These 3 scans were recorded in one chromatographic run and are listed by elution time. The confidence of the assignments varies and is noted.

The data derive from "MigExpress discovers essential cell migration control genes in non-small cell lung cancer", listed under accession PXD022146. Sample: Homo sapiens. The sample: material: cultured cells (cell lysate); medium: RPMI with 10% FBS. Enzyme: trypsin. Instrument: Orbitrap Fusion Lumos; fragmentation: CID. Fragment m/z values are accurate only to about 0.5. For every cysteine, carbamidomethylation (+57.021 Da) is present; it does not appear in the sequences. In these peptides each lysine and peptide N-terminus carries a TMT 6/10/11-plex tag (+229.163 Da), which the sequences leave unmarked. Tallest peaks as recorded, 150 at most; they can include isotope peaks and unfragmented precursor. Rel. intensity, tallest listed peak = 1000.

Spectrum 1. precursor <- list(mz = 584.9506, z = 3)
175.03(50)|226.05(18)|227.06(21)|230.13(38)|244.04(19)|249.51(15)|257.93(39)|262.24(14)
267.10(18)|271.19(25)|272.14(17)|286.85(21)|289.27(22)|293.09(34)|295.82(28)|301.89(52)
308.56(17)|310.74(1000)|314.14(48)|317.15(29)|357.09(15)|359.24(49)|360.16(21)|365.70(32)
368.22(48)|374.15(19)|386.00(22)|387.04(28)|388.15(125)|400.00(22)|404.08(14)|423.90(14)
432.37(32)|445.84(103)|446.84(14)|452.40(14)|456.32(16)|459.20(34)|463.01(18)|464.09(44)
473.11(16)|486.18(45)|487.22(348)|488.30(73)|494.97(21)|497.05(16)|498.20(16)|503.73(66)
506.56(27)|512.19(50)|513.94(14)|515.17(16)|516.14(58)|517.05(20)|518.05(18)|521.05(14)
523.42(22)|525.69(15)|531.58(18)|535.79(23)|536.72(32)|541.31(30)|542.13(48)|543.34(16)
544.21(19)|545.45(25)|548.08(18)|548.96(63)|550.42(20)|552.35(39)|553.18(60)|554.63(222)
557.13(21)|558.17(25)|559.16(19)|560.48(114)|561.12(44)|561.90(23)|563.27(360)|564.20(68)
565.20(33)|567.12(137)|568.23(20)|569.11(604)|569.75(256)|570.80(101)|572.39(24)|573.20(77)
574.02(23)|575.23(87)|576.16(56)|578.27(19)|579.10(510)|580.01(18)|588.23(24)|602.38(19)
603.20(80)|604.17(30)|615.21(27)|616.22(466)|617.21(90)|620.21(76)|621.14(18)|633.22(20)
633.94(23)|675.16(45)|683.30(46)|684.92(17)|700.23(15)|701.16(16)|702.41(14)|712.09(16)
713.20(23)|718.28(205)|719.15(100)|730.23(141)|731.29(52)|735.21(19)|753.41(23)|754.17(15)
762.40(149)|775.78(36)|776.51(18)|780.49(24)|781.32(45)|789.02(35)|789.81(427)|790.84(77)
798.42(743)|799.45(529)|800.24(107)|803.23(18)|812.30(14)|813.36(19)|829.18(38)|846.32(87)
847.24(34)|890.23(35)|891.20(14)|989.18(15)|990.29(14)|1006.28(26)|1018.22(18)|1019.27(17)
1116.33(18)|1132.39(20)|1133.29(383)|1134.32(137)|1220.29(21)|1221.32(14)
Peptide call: SAVENCQDSW[+15.9949]RR 0.75
Ions assigned: 310.74 is y4++; 569.11 is y8++; 579.10 is p-H2O+++; 616.22 is b4; 789.81 is b11++; 1133.29 is b8; 487.22 is b3; 718.28 is y5-NH3; 730.23 is b5; 567.12 is b8++; 1134.32 is b8 M+1; 388.15 is b2; 560.48 is y8-H2O++ or y8-NH3++; 445.84 is b6++; 719.15 is y5-NH3 M+1; 617.21 is b4 M+1; 846.32 is y6-NH3; 603.20 is y4-NH3; 620.21 is y4; 488.30 is b3 M+1; 516.14 is y3-NH3; 731.29 is b5 M+1; 512.19 is y7++; 175.03 is y1; 683.30 is y10++; 890.23 is b6; 459.20 is a3; 847.24 is y6-NH3 M+1; 604.17 is y4-NH3 M+1; 317.15 is b1; 517.05 is y3-NH3 M+1; 621.14 is y4 M+1; 891.20 is b6 M+1

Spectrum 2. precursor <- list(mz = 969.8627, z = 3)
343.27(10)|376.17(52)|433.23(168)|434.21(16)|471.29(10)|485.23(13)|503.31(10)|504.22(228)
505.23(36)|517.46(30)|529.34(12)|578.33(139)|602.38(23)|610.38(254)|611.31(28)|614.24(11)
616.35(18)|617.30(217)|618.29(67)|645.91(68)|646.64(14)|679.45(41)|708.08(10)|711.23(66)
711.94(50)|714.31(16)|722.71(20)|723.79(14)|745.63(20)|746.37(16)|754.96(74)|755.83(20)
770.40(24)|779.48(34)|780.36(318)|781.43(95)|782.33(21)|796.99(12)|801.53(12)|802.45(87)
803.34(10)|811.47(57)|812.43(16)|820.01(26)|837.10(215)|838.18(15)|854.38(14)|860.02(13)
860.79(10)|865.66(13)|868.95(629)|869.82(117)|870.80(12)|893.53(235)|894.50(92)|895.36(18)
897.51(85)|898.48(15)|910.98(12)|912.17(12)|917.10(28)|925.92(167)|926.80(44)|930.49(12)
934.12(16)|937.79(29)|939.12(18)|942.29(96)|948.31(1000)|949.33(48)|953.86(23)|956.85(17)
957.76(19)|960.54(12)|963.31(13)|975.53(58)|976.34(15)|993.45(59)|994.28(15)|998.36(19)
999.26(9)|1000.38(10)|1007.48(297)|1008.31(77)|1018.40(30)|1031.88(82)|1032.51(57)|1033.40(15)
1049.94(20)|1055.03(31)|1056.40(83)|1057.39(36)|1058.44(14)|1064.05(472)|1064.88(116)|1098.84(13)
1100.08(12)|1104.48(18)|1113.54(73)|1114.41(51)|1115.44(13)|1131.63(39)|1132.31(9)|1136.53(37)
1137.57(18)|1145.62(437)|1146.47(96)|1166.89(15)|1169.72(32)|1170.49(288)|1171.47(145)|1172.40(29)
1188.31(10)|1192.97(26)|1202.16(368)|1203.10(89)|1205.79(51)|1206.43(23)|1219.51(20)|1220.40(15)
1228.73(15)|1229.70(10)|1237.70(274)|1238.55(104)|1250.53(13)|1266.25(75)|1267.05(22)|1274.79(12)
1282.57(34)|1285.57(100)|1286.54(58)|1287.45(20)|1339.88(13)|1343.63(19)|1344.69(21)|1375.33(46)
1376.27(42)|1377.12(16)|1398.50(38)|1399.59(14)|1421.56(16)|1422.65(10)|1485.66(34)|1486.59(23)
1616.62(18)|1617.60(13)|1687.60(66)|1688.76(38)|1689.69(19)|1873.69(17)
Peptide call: IM[+15.9949]KGEADAMSLDGGYLYIAGK at M+1 0.99
Formula: C121[13C]12H215N26[15N]3O38S2
Matched intensity: 58%
Bonds covered: 15 of 20
Ions assigned: 868.95 is b12++; 1064.05 is b16++; 1145.62 is b17++; 1202.16 is b18++; 780.36 is y5; 1007.48 is b15++; 1170.49 is y9; 1237.70 is b19++; 610.38 is b7++; 893.53 is y6; 504.22 is y3; 617.30 is y4; 433.23 is y2; 925.92 is b14++; 1171.47 is y9 M+1; 1285.57 is y10; 781.43 is y5 M+1; 894.50 is y6 M+1; 802.45 is b11-H2O++; 897.51 is b13++; 1056.40 is y7; 1266.25 is b20++; 754.96 is b10++; 1113.54 is y8; 645.91 is b8++; 618.29 is y4 M+1; 711.23 is b9++; 1286.54 is y10 M+1; 811.47 is b11++; 376.17 is y1; 1114.41 is y8 M+1; 1136.53 is b17-H2O++; 1057.39 is y7 M+1; 505.23 is y3 M+1; 1485.66 is y12; 1282.57 is y20++; 1055.03 is b16-H2O++; 1192.97 is b18-H2O++; 1486.59 is y12 M+1; 434.21 is y2 M+1

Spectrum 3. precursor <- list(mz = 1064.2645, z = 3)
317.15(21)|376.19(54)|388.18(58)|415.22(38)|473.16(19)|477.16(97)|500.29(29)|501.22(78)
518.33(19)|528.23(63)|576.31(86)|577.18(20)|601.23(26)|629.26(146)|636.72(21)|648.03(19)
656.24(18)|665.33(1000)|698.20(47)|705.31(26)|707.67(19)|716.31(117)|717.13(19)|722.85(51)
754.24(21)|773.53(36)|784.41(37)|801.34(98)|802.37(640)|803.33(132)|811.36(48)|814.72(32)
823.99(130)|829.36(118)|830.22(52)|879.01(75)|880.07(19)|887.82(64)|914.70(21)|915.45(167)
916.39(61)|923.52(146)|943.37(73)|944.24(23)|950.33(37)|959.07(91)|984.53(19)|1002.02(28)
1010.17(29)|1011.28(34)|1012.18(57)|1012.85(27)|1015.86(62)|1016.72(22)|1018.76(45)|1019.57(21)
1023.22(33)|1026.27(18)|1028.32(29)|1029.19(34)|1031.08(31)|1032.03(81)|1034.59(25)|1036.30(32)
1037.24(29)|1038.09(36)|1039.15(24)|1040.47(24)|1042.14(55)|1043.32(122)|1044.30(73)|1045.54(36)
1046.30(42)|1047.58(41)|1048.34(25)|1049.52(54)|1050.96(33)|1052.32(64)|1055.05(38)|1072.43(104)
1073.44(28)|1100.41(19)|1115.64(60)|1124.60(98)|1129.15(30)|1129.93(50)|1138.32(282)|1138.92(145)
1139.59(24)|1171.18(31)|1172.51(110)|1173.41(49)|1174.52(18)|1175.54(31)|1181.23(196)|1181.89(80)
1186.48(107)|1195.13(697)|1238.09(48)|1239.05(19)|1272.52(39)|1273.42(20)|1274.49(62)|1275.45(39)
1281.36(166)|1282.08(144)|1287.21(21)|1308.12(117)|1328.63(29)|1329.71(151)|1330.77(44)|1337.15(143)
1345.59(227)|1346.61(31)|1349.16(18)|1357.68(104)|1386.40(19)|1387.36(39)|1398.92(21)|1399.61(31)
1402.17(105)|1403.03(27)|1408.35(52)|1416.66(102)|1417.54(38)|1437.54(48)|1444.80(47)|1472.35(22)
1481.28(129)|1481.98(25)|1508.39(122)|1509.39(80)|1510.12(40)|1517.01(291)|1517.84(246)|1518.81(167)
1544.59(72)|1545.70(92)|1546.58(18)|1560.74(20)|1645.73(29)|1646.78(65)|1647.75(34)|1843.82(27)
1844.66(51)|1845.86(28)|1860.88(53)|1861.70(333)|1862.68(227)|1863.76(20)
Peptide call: SALQSINEW[+15.9949]AAQTTDGKLPEVTK 0.75
Ions assigned: 665.33 is y8++; 1195.13 is b18++; 802.37 is y5; 1861.70 is b15; 1138.32 is b17++; 1862.68 is b15 M+1; 1345.59 is b10 or y20++; 915.45 is y6; 1329.71 is y8; 629.26 is b4; 923.52 is y13++; 1282.08 is y19++; 1337.15 is y20-NH3++ or y20-H2O++; 803.33 is y5 M+1; 823.99 is y11++; 829.36 is b6; 716.31 is b5; 1308.12 is b20++; 1172.51 is y17-H2O++; 1186.48 is b18-NH3++ or b18-H2O++; 1402.17 is y21++; 1072.43 is b8; 1357.68 is b21++; 1416.66 is b11; 1124.60 is y16++; 477.16 is y2; 1545.70 is y10; 959.07 is y14++ or y22+++; 576.31 is y3; 1181.89 is y17++; 501.22 is b3; 943.37 is b7; 1544.59 is b12; 1646.78 is y11; 1274.49 is b9; 916.39 is y6 M+1; 388.18 is b2; 376.19 is y1; 830.22 is b6 M+1; 811.36 is b6-H2O; 1238.09 is y18++; 1444.80 is y9; 1330.77 is y8 M+1; 1275.45 is b9 M+1; 1417.54 is b11 M+1; 784.41 is y5-H2O; 1647.75 is y11 M+1; 1645.73 is b13; 1073.44 is b8 M+1; 1843.82 is b15-H2O; 705.31 is y4; 944.24 is b7 M+1; 317.15 is b1; 577.18 is y3 M+1; 717.13 is b5 M+1; 1546.58 is y10 M+1